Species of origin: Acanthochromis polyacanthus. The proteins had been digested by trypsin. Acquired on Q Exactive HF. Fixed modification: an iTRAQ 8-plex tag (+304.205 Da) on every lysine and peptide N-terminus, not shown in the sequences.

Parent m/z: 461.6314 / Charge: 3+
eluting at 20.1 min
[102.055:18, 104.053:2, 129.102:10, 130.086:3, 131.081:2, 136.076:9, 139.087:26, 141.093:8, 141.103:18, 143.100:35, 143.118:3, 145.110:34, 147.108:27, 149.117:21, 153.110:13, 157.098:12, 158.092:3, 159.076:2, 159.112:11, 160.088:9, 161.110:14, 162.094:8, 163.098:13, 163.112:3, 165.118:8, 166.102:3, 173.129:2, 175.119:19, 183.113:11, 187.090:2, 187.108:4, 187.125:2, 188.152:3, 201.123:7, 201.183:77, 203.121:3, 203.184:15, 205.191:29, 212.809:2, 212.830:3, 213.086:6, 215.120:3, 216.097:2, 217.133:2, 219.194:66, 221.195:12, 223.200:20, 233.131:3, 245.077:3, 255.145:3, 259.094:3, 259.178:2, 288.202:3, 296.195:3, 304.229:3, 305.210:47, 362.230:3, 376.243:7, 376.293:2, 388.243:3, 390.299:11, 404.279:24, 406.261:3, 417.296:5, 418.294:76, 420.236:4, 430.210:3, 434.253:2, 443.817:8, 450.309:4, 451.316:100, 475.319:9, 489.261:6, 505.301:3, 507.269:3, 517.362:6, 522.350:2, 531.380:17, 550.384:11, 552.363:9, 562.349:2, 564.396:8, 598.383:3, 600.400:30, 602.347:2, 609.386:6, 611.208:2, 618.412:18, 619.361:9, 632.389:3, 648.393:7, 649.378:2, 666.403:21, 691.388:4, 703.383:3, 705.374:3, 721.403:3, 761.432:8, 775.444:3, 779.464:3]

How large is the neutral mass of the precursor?
The value is 1381.872 Da, the product of (m/z − 1.00728) and 3.

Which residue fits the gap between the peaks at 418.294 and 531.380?
Delta = 113.086; match: leucine or isoleucine (L/I) (residue mass 113.084).

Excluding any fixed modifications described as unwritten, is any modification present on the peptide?
No, none to report.

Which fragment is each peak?
451.32: y1 +K
552.36: y2 +T
609.39: y3 +G
666.40: y4 +G
418.29: b1 +I
531.38: b2 +I
618.41: b3 +S
296.20: y3-H2O 2+
648.39: y4-H2O
649.38: y4-NH3
600.40: b3-H2O
390.30: a1
216.10: internal GGT
305.21: whole tag

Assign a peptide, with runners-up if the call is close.
1. IISVGGTK | 99%